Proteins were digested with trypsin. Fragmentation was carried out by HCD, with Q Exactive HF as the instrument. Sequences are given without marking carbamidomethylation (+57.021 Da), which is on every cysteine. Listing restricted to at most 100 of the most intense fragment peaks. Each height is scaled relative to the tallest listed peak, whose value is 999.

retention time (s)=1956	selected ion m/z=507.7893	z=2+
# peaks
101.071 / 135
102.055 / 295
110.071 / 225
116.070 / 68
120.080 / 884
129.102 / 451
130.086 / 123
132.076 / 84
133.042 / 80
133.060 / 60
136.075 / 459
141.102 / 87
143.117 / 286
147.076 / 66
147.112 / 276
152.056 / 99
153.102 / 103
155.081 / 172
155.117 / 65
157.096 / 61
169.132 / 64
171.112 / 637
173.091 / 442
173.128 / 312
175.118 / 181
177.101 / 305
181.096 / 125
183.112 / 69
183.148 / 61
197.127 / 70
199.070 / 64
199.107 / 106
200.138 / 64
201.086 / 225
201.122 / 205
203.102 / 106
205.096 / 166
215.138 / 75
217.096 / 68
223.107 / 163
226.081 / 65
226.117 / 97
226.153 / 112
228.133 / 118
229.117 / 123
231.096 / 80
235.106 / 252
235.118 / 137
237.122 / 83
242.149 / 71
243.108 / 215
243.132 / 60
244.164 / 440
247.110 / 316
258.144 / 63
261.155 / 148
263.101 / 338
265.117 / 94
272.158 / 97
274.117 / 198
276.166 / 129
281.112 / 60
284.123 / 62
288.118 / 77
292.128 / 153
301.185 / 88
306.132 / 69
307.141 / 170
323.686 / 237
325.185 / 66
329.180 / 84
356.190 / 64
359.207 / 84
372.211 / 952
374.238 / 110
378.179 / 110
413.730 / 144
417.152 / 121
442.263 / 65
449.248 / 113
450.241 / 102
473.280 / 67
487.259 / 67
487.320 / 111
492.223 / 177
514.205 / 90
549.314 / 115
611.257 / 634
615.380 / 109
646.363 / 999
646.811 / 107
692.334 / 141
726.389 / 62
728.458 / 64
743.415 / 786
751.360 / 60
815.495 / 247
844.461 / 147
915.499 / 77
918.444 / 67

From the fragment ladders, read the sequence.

Precursor: m/z 507.7893; charge: 2+; neutral mass: 1013.564 Da.

With water plus a proton (19.018) as the starting point, the y ladder from the C-terminus reads:
y1 175.118: +156.100 = R
y3 450.241: +275.123 = a mass that would fit F + Q, or K + M(+15.99)
y4 549.314: +99.073 = V
y5 646.363: +97.049 = P
y6 743.415: +97.052 = P
y7 844.461: +101.046 = T
y8 915.499: +71.038 = A
The last y ion falls 99.07 short of MH+, which corresponds to V

b fragments, read from the N-terminus, starting with one proton (1.007):
b2 171.112: +170.105 = a mass that would fit A + V, or G + L/I
b3 272.158: +101.046 = T

Result: VATPPV{275.123}R, incomplete where a mass is shown.

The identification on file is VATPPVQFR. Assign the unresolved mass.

QF accounts for the 275.123 gap (calc. 275.127).
Whole peptide: calculated 1013.566 Da, measured 1013.564.

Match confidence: 0.99
Marked peaks: 101.071 Imm-Q, 120.080 Imm-F, 143.117 a2, 153.102 b2-H2O, 171.112 b2, 175.118 y1, 244.164 a3, 272.158 b3, 323.686 y5 2+, 325.185 internal PVQ, 372.211 y6 2+, 413.730 y7-H2O 2+, 449.248 y8-H2O 2+, 450.241 y3, 549.314 y4, 646.363 y5, 726.389 y6-NH3, 743.415 y6, 844.461 y7, 915.499 y8